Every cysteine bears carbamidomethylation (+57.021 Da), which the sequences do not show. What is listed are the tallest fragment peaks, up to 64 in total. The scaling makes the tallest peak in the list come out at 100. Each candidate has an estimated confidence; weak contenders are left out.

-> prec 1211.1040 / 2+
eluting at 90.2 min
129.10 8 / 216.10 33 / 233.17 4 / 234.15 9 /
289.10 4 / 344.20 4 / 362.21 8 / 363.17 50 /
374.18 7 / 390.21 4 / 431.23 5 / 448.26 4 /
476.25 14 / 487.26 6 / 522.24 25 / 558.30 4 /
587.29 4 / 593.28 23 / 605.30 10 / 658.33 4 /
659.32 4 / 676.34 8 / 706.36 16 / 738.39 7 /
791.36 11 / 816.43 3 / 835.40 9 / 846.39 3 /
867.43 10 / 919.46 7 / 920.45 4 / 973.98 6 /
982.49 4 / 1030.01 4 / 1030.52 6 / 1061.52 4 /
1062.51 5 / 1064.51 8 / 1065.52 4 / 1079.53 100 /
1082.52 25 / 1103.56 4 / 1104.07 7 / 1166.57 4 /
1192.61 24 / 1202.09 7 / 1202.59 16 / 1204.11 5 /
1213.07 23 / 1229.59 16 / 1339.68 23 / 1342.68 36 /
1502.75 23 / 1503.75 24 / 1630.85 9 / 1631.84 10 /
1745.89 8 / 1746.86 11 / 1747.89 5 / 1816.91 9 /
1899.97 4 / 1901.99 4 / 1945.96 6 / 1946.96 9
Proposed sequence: TNFIEADKYFLPFELACQSK
Assignment confidence: 0.99
Mass error: +8.8 ppm | Bond coverage: 16 of 19 | Protein match: Brefeldin A-inhibited guanine nucleotide-exchange protein 1 (ARFGEF1, Q9Y6D6) | Observed mass: 2420.193 Da
Assigned peaks:
m/z 129.10: y1-H2O
m/z 216.10: b2
m/z 234.15: y2
m/z 289.10: internal CQ
m/z 344.20: y3-H2O
m/z 362.21: y3
m/z 363.17: b3
m/z 374.18: internal PFE
m/z 390.21: internal FIE
m/z 448.26: a4
m/z 476.25: b4
m/z 522.24: y4
m/z 558.30: internal PFELA
m/z 587.29: b5-H2O
m/z 593.28: y5
m/z 605.30: b5
m/z 658.33: b6-H2O
m/z 676.34: b6
m/z 706.36: y6
m/z 791.36: b7
m/z 835.40: y7
m/z 919.46: b8
m/z 1030.01: y17(2+)
m/z 1030.52: y17(2+) M+1
m/z 1061.52: y9-H2O
m/z 1062.51: y9-NH3
m/z 1064.51: b9-H2O
m/z 1079.53: y9
m/z 1082.52: b9
m/z 1103.56: y18(2+)
m/z 1104.07: y18(2+) M+1
m/z 1192.61: y10
m/z 1202.09: precursor-H2O(2+)
m/z 1202.59: precursor-NH3(2+)
m/z 1229.59: b10
m/z 1339.68: y11
m/z 1342.68: b11
m/z 1502.75: y12
m/z 1503.75: y12 M+1
m/z 1630.85: y13
m/z 1816.91: y15
m/z 1899.97: b16
m/z 1945.96: y16
m/z 1946.96: y16 M+1

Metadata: Species: Homo sapiens. Conditions of this sample: extract: whole proteome; method: triplex SILAC (light/medium/heavy), basic reversed-phase fractionation, Q Exactive; silac mix: light DMSO, medium lenalidomide 1 uM, heavy lenalidomide 10 uM; fraction: 23. The peptides result from digestion with trypsin. Fragmented using HCD.